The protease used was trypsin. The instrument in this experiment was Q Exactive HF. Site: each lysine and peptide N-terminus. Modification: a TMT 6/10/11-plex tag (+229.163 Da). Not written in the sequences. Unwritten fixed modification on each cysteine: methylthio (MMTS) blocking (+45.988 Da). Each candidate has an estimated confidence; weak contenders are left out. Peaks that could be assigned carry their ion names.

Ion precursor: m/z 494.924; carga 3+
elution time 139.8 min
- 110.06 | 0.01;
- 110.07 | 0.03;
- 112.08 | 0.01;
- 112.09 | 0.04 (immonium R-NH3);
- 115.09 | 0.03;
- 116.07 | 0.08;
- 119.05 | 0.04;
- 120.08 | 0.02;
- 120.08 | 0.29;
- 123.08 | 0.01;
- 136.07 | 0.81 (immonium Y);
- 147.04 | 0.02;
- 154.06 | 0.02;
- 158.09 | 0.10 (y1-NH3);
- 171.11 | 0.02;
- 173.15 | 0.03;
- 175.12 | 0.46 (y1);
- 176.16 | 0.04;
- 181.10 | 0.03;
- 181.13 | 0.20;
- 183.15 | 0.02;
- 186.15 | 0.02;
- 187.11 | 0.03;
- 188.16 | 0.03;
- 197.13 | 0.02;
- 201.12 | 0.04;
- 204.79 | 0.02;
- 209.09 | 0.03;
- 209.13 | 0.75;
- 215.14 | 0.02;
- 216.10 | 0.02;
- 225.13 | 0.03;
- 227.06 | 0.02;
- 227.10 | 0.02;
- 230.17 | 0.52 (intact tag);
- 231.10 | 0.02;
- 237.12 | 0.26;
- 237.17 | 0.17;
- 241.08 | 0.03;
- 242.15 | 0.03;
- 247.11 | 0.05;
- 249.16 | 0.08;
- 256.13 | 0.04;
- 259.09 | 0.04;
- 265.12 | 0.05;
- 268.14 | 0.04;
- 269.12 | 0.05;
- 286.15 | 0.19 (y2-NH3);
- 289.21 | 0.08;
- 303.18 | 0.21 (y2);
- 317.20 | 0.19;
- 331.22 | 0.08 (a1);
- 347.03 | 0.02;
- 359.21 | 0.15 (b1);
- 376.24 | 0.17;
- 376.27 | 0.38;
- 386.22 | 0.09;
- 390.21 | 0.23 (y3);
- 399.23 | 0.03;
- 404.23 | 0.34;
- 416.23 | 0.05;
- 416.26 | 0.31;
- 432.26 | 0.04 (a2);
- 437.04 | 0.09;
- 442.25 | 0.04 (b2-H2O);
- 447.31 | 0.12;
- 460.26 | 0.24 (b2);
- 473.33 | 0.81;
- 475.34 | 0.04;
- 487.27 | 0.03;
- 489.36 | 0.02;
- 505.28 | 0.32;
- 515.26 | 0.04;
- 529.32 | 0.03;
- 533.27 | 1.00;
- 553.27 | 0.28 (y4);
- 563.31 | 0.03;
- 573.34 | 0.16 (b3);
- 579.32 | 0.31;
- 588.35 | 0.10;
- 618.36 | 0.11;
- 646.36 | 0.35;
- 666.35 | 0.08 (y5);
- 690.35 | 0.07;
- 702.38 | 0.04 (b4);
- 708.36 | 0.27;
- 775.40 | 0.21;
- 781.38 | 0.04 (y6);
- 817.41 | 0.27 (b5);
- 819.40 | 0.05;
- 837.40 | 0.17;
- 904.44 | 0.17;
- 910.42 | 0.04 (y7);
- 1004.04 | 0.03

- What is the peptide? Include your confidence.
  ETLEDLYSQR
Confidence in the match: secure

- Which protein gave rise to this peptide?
  Xin actin-binding repeat-containing protein 2 (Xirp2, Q4U4S6, Mus musculus), residues 1325 to 1334 (shared; other genes: 1).

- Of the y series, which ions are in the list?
  y1, y2, y3, y4, y5, y6 and y7.